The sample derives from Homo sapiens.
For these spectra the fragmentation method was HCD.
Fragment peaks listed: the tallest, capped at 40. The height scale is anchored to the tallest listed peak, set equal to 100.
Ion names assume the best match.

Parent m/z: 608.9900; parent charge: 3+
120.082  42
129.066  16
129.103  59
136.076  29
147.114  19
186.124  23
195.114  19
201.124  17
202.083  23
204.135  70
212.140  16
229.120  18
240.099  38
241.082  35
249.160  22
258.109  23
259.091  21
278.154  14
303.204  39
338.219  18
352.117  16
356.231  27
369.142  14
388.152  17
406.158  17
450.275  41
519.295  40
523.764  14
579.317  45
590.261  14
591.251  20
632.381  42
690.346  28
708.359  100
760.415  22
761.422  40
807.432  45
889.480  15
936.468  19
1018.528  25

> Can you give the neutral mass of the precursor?
1823.948 Da, i.e. (m/z − 1.00728) × 3.

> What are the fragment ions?
147.114  y1 +K
204.135  y2 +G
303.204  y3 +V
450.275  y4 +F
579.317  y5 +E
708.359  y6 +E
807.432  y7 +V
936.468  y8 +E
356.231  b3 +KVQ
519.295  b4 +Y
632.381  b5 +L
761.422  b6 +E
889.480  b7 +Q
1018.528  b8 +E
129.103  y1-H2O
186.124  y2-H2O
690.346  y6-H2O
523.764  y9-H2O^2+
338.219  b3-H2O
201.124  internal-EV-CO
229.120  internal-EV
240.099  internal-EQ-H2O
241.082  internal-EE-H2O
258.109  internal-EQ
259.091  internal-EE
120.082  F immonium
136.076  Y immonium

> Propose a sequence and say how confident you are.
KVQYLEQEVEEFVGK (90%)

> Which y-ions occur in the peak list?
y1, y2, y3, y4, y5, y6, y7 and y8.

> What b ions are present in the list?
b3, b4, b5, b6, b7 and b8.